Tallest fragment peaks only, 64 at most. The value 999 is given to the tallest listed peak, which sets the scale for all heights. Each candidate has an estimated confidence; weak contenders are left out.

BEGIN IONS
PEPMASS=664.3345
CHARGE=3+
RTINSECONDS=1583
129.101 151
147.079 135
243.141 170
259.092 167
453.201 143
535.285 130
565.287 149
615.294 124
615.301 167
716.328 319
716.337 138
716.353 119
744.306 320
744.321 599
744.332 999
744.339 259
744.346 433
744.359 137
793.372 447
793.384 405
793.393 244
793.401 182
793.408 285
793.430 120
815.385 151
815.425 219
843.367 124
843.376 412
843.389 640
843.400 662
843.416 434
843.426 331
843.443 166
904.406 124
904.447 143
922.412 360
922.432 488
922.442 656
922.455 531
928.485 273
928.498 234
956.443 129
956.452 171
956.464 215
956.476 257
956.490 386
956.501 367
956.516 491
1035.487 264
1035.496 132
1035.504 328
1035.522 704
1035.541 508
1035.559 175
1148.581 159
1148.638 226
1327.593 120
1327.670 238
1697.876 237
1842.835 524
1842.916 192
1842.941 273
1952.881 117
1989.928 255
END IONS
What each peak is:
y1 147.079
y7-NH3++ 453.201
b9++ 535.285
y4 565.287
b5 615.294
a6 716.337
b6 744.332
y12-NH3++ 744.359
y6 793.384
b7 843.400
y7-H2O 904.406
y7 922.432
a8 928.485
b8 956.476
y8 1035.504
y9 1148.581
b11 1327.670
b14 1697.876
Peptide: SRENQEVILEEVRDFQ (prob. 0.99)
Elemental formula: C84H135N25O31 | Monoisotopic mass: 1989.9756 Da | Precursor error: +3.1 ppm | Neutral mass: 1989.982 Da

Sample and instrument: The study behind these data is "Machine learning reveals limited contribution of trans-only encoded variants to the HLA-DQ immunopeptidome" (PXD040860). The sample material stems from Homo sapiens. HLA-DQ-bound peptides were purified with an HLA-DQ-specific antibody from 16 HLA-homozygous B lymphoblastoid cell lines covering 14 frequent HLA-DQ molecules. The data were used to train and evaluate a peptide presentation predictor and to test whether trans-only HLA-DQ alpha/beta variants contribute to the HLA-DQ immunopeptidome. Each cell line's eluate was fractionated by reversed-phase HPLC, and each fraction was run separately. Sample conditions: run type: fraction series; strain: IHW09063; material: HLA-homozygous B lymphoblastoid cells; medium: RPMI with 15% fetal bovine serum and sodium pyruvate; extract: HLA-DQ-bound peptides (SPVL3 antibody affinity eluate); fraction: RP-HPLC fraction 23. Measurement was carried out with no protease digestion. Data acquired on TripleTOF 5600.